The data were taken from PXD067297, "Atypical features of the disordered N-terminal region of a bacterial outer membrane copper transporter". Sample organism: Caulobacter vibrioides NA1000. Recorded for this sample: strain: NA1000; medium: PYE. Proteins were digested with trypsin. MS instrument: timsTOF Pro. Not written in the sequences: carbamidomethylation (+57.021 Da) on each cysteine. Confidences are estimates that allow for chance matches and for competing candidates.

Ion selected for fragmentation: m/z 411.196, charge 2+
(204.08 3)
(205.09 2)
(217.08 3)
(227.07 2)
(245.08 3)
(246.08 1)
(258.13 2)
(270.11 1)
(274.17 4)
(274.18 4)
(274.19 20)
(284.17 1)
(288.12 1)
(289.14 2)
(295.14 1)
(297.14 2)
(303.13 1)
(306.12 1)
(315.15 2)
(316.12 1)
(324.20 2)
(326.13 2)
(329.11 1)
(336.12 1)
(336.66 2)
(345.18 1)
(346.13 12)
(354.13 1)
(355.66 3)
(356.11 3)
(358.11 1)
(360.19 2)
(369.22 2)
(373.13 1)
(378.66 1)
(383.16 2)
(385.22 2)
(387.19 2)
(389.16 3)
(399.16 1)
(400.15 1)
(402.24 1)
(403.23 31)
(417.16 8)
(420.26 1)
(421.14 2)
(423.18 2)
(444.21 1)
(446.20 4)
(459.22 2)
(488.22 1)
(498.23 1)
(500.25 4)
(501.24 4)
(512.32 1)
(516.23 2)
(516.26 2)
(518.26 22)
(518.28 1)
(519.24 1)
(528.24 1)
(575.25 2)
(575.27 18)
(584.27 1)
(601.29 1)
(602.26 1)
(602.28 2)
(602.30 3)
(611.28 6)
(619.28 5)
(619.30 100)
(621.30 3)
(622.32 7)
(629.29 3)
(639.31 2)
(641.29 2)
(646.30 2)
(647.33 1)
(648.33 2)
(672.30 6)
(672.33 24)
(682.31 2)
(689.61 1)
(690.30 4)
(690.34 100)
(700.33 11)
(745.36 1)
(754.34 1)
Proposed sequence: MATDEVR
Reliability: near certain, 99%
Other contenders: n/a
Modified residues: none | Calculated mass: 820.3749 Da | Share of listed intensity explained: 66% | Cleavages seen: 5 of 6 | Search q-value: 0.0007 | From protein: Translation initiation factor IF-2 (infB, Q9AC25) | Taxon: Caulobacter vibrioides | Observed mass: 820.377 Da | Residues the ladder does not order: V6-R7
Fragment matches: 217.08 (int TD); 227.07 (int DE-H2O); 245.08 (int DE); 274.19 (y2); 346.13 (int TDE); 385.22 (y3-H2O); 403.23 (y3); 417.16 (int ATDE); 500.25 (y4-H2O); 518.26 (y4); 602.28 (y5-NH3); 619.30 (y5); 672.33 (y6-H2O); 690.34 (y6)